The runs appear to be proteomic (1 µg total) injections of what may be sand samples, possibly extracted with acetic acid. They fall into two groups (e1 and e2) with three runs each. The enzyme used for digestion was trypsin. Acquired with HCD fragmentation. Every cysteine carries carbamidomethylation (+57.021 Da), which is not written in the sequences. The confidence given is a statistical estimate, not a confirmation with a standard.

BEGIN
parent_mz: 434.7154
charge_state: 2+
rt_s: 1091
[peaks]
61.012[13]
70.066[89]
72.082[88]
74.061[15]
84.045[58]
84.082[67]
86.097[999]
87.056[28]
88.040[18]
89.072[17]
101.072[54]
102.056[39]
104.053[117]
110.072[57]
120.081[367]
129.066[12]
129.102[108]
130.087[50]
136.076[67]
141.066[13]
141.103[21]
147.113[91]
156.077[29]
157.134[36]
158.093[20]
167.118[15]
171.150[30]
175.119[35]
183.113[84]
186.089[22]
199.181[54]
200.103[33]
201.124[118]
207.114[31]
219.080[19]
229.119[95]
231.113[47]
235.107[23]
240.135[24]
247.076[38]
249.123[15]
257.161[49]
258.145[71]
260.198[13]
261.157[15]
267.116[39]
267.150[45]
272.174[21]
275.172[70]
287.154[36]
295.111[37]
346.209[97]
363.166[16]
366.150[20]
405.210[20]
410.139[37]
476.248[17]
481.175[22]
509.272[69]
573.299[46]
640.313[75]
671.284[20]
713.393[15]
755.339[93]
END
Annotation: 84.045 is imm(Q-NH3); 84.082 is imm(K-NH3); 86.097 is imm(L/I); 88.040 is imm(D); 101.072 is imm(Q); 104.053 is imm(M); 129.102 is y1-H2O; 130.087 is y1-NH3; 136.076 is imm(Y); 147.113 is y1; 200.103 is internal-AQ; 201.124 is a2; 207.114 is internal-YA-CO; 219.080 is internal-DM-CO; 229.119 is b2; 235.107 is internal-YA; 247.076 is internal-DM; 257.161 is y2-H2O; 258.145 is y2-NH3; 267.116 is internal-MY-CO; 275.172 is y2; 295.111 is internal-MY; 346.209 is y3; 363.166 is internal-YAQ; 366.150 is internal-MYA; 410.139 is internal-DMY; 481.175 is internal-DMYA; 509.272 is y4; 640.313 is y5; 755.339 is y6
Best match: LDMYAQK
Assignment confidence: high
Alternatives: none
Mods: none
Molecular formula: C38H61N9O12S
Cleavages seen: 6 of 6
Measured neutral mass: 867.416 Da